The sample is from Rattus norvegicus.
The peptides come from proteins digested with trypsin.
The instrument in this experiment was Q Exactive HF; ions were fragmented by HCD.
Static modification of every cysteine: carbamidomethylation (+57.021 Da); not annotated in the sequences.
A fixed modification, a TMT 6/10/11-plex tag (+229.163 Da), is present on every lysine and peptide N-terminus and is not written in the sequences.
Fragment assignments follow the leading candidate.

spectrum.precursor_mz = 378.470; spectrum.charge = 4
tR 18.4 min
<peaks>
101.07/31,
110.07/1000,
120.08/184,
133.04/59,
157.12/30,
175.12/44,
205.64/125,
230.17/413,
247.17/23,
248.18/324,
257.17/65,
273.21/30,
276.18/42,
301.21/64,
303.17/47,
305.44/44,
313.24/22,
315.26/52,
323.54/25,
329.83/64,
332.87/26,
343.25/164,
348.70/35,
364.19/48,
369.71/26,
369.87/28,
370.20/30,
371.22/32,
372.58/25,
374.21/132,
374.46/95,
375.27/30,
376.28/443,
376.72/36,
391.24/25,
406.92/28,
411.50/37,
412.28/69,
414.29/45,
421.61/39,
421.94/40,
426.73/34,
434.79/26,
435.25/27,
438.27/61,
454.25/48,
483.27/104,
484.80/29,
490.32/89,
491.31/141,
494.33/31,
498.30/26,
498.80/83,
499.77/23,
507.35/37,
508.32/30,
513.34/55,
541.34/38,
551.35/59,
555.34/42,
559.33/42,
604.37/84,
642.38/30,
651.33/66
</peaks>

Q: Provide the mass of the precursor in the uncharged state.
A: In daltons, 1509.851, from (m/z − 1.00728) × 4.

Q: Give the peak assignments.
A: 376.28 -> y1 | 513.34 -> y2 | 257.17 -> y2 2+ | 642.38 -> y3 | 454.25 -> y5 2+ | 303.17 -> y5 3+ | 343.25 -> b1 | 490.32 -> b2 | 604.37 -> b3 | 371.22 -> b4 2+ | 435.25 -> b5 2+ | 499.77 -> b6 2+ | 376.72 -> y4-H2O 2+ | 426.73 -> b5-NH3 2+ | 315.26 -> a1 | 374.21 -> precursor-NH3 4+ | 101.07 -> imm Q | 110.07 -> imm H | 120.08 -> imm F | 230.17 -> tag ion | 374.46 -> precursor-NH3 4+ isotope

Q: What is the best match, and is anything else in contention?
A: LFNHQEHK
ID confidence: confident